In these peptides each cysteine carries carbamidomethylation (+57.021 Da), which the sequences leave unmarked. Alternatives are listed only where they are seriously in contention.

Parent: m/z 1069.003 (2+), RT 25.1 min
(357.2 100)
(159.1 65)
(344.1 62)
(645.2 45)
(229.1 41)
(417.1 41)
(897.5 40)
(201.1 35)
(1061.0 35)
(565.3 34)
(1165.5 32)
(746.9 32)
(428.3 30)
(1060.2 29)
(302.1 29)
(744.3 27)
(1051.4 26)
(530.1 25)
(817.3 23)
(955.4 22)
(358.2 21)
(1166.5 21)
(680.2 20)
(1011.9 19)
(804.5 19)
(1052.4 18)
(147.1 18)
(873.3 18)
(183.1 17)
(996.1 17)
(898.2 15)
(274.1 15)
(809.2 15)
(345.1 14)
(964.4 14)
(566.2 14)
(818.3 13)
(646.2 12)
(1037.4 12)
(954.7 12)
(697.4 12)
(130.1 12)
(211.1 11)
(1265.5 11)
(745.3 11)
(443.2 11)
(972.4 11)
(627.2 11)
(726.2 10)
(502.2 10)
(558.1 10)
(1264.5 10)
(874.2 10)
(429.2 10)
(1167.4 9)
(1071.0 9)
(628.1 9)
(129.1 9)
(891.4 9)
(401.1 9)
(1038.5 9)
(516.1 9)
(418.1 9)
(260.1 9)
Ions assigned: 147.1 (y1); 260.1 (y2); 357.2 (y3); 428.3 (y4); 565.3 (y5); 680.2 (y6); 817.3 (y7); 964.4 (y8); 1051.4 (y9); 1165.5 (y10); 1264.5 (y11); 697.4 (y12(2+)); 746.9 (y13(2+)); 804.5 (y14(2+)); 897.5 (y15(2+)); 229.1 (b2); 344.1 (b3); 530.1 (b4); 645.2 (b5); 744.3 (b6); 873.3 (b7); 972.4 (b8); 996.1 (b17(2+)); 211.1 (b2-H2O); 627.2 (b5-H2O); 726.2 (b6-H2O); 201.1 (a2); 502.2 (a4); 1060.2 (precursor-H2O(2+)); 1061.0 (precursor-NH3(2+)); 159.1 (imm. W); 358.2 (y3 13C); 429.2 (y4 13C); 566.2 (y5 13C); 646.2 (b5 13C); 745.3 (b6 13C); 818.3 (y7 13C); 874.2 (b7 13C); 1052.4 (y9 13C); 1166.5 (y10 13C)
Matches:
#1 DLDWDVEVNSFHDHAPIK [confident, 99%]
Molecular formula: C96H137N25O31; Theoretical neutral mass: 2135.9912 Da; Bond coverage: 16 of 17; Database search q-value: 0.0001

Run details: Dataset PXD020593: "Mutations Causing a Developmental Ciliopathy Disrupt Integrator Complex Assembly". Species listed for the study: Drosophila melanogaster and Homo sapiens. The sample: strain: S2. Proteolytic enzyme: trypsin. For these measurements the instrument was Orbitrap Fusion. Fragment masses are of low resolution, good to about 0.5 m/z.